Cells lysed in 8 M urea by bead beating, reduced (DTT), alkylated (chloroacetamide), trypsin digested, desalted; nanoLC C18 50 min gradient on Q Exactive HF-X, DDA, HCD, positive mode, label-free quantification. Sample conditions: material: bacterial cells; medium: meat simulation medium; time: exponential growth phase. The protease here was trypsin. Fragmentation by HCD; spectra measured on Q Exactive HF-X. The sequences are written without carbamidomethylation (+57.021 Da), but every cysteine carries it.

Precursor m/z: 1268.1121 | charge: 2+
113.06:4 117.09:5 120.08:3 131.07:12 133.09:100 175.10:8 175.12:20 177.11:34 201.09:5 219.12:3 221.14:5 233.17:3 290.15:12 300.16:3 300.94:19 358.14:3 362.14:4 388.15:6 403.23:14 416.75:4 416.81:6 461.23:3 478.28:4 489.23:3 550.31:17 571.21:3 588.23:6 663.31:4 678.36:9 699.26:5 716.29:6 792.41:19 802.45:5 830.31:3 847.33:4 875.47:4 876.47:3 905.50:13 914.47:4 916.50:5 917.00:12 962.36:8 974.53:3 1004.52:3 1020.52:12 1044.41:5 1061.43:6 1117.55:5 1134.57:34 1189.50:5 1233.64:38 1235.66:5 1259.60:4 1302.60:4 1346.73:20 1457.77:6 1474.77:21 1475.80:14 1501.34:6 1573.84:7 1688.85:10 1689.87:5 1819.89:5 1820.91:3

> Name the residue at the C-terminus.
Arginine, written R.

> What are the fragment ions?
175.12 y1 +R; 290.15 y2 +D; 403.23 y3 +L; 550.31 y4 +F; 678.36 y5 +Q; 792.41 y6 +N; 905.50 y7 +L; 1020.52 y8 +D; 1134.57 y9 +N; 1233.64 y10 +V; 1346.73 y11 +I; 1474.77 y12 +Q; 1573.84 y13 +V; 201.09 b2 +AE; 588.23 b6; 716.29 b7 +Q; 847.33 b8 +M; 962.36 b9 +D; 1061.43 b10 +V; 1189.50 b11 +Q; 1302.60 b12 +I; 1117.55 y9-NH3; 1457.77 y12-NH3; 571.21 b6-NH3; 699.26 b7-NH3; 830.31 b8-NH3; 1044.41 b10-NH3; 1259.60 prec-NH3^2; 358.14 NDQ internal; 388.15 ASND internal; 120.08 immonium F

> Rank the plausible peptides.
AEASNDQMDVQIVNDLNQFLDR
Confidence in the match: very strong, 99%

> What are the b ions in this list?
b2, b6, b7, b8, b9, b10, b11 and b12.

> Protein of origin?
Toxic anion resistance protein (RAK27_16020, A0AAW9JZT9, Carnobacterium maltaromaticum), residues 225 to 246.

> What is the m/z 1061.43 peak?
m/z 1061.43 = b10; the first 10 residues (AEASNDQMDV), charge 1+.